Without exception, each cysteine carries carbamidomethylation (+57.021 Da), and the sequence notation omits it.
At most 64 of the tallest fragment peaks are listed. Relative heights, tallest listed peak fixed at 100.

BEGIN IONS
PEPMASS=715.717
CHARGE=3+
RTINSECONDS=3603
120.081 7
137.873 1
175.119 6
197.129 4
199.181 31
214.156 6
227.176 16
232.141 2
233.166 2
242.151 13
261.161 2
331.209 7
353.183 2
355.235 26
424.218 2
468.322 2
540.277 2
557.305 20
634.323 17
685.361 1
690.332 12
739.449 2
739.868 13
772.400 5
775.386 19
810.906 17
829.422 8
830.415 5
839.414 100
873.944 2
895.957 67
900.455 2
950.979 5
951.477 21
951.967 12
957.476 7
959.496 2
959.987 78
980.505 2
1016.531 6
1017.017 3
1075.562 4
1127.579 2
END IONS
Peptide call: IIQLGAAVTEGLGAGSQPEVGR with a sodium ion in place of a proton (+21.982 Da); the site is not settled
Estimated probability: 0.90
Competing matches: nothing close
From protein: Cell division protein FtsZ (ftsZ, Q57C84) | Protein positions: 61-82 | Organism: Brucella abortus
Matched peaks: y1 (175.119), y2 (232.141), y3 (331.209), y5 (557.305), y6 (685.361), y7 (772.400), y8 (829.422), y9 (900.455), y10 (957.476), y12 (1127.579), y14²⁺ (690.332), y15²⁺ (739.868), y16²⁺ (775.386), y17²⁺ (810.906), y18²⁺ (839.414), y19²⁺ (895.957), y20²⁺ (959.987), y21²⁺ (1016.531), b2 (227.176), b3 (355.235), b4 (468.322), y5-NH3 (540.277), y18-H2O²⁺ (830.415), y20-H2O²⁺ (950.979), y20-NH3²⁺ (951.477), a2 (199.181), int(IQ-CO) (214.156), int(IQ) (242.151)

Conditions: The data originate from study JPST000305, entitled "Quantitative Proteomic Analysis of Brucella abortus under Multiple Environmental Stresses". Sample from Brucella abortus. Conditions of this sample: strain: 104-M; material: cells. The proteins had been digested by trypsin. Acquired on Q Exactive.